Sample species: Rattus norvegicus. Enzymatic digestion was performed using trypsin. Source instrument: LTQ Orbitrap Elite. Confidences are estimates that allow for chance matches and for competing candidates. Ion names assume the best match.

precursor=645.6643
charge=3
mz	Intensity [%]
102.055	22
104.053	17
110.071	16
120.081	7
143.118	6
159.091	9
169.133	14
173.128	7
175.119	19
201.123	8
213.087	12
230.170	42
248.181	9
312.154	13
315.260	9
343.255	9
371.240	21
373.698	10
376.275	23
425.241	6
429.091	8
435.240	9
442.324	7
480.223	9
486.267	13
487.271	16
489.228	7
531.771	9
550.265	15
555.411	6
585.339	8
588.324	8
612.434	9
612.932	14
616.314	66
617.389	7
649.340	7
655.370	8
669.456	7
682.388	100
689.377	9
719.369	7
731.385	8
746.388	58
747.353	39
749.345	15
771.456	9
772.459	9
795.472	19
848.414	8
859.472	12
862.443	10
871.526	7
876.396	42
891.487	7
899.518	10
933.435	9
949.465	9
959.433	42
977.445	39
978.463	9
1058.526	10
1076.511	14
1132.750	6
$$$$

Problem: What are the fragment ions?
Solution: 175.12 (y1 +R), 435.24 (y3 +IM(+15.99)), 550.27 (y4 +D), 649.34 (y5 +V), 746.39 (y6 +P), 373.70 (y6++), 859.47 (y7 +I), 487.27 (b3 +(+229.16)-GAE), 616.31 (b4 +E), 747.35 (b5 +M), 876.40 (b6 +E), 977.45 (b7 +T), 1076.51 (b8 +V), 371.24 (y3-CH4SO), 486.27 (y4-CH4SO), 585.34 (y5-CH4SO), 682.39 (y6-CH4SO), 795.47 (y7-CH4SO), 959.43 (b7-H2O), 312.15 (int PVD), 425.24 (int IPVD), 102.06 (immonium E), 104.05 (immonium M), 230.17 (intact tag)

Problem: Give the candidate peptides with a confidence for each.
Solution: (+229.16)-GAEEMETVIPVDIM(+15.99)R
Match confidence: 0.99